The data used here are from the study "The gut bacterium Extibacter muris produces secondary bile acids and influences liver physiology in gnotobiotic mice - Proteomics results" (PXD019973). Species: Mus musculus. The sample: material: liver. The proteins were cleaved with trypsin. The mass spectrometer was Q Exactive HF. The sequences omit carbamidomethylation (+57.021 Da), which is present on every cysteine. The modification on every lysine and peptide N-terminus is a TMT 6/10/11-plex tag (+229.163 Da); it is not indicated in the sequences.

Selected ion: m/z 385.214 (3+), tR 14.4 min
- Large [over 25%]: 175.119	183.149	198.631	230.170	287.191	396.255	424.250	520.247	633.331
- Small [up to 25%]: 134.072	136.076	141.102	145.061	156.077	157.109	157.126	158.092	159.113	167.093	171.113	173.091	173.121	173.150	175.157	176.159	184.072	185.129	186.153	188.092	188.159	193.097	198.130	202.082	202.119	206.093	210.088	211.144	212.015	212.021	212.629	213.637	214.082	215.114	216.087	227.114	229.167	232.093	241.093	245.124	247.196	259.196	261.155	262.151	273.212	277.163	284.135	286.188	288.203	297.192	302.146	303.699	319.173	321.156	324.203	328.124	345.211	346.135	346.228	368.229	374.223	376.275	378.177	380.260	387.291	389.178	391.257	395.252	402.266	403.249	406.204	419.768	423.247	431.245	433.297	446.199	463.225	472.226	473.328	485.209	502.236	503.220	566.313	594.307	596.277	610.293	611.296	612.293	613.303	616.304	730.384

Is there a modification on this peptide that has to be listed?
None to report.

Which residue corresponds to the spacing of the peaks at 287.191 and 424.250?
They sit 137.059 apart, and that matches histidine (H) (residue mass 137.059).

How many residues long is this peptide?
A total of 10 residues.

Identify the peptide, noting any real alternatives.
GHPLGGSGSR
Confidence: 99%

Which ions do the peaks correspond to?
145.061  int GS
157.109  y1-H2O
158.092  y1-NH3
171.113  int LG
175.119  y1
183.149  int PL-CO
184.072  int GGS-H2O
202.082  int GGS
211.144  int PL
212.629  b2^2+
214.082  int SGS-H2O
230.170  intact tag
232.093  int SGS
245.124  y2-NH3
259.196  a1
261.155  b3^2+
262.151  y2
287.191  b1
302.146  y3-NH3
319.173  y3
389.178  y4-NH3
396.255  a2
406.204  y4
424.250  b2
446.199  y5-NH3
463.225  y5
502.236  y6-H2O
503.220  y6-NH3
520.247  y6
616.304  y7-NH3
633.331  y7
730.384  y8